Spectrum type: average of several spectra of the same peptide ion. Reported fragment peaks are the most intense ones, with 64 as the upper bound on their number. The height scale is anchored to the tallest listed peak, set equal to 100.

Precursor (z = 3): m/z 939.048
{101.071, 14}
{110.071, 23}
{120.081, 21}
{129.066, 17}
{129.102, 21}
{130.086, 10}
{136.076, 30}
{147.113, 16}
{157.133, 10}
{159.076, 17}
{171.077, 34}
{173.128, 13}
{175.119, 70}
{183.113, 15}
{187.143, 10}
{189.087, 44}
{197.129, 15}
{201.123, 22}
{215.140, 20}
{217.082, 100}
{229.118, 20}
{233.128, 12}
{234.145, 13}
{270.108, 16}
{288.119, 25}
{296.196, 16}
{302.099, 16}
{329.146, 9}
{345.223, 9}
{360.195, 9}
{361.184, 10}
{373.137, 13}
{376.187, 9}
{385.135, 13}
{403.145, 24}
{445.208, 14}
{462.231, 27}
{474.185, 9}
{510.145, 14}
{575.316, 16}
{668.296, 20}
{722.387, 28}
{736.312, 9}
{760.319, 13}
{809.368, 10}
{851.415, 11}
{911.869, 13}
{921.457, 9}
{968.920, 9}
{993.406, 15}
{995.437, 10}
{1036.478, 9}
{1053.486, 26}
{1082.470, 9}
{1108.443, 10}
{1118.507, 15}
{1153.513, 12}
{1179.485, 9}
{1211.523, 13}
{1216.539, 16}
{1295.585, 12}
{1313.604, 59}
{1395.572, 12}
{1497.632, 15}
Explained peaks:
y1 +R 175.12
y3 +GE 361.18
y4 +T 462.23
y5 +I 575.32
y6 +F 722.39
y9 +DSE 1053.49
y10 +Y 1216.54
y11 +P 1313.60
b2 +TD 217.08
b3 +A 288.12
b4 +D 403.15
b5 +A 474.19
y4-NH3 445.21
y11-H2O 1295.59
b3-H2O 270.11
b4-H2O 385.14
a2 189.09
internal TG 159.08
internal IT-CO 187.14
internal IT-H2O 197.13
internal IT 215.14
internal DAD 302.10
internal ADAA 329.15
internal DADA 373.14
immonium F 120.08
immonium Y 136.08
Candidate sequences: {"TDADAADLITSDC[Carbamidomethyl]DPYDSEFITGER, carrying a potassium ion in place of a proton (+37.956 Da) at an undetermined site": "99%"}
Organism: Escherichia coli

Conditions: The sample derives from Escherichia coli. The spectra were recorded with HCD fragmentation.